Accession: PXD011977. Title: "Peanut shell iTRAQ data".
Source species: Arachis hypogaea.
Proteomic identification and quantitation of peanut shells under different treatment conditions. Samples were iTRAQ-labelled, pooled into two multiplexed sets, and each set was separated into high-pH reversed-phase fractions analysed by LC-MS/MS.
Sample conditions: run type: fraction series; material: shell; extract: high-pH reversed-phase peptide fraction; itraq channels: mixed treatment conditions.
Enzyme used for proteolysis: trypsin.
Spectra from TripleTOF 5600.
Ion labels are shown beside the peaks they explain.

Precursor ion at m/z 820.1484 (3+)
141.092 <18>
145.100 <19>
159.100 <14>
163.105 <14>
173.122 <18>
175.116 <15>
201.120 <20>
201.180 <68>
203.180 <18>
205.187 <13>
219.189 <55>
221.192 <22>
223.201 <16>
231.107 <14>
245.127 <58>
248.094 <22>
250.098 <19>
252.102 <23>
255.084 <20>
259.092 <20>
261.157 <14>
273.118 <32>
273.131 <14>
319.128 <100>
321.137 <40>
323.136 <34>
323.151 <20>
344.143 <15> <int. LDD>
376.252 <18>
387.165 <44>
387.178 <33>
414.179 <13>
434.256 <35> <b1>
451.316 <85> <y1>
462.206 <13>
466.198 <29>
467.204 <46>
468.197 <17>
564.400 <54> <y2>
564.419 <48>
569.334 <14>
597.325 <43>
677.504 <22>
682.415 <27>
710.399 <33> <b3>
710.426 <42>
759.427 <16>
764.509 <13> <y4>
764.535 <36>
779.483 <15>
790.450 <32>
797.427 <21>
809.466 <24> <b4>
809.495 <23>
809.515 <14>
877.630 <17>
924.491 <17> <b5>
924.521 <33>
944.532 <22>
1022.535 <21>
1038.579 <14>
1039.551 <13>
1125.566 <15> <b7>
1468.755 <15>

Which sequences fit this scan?
[+304.2054]-EYLVDNSLDDLISILK[+304.2054] (prob. 99%)

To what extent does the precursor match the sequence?
By calculation the m/z is 820.1349, which means an error of +16.5 ppm.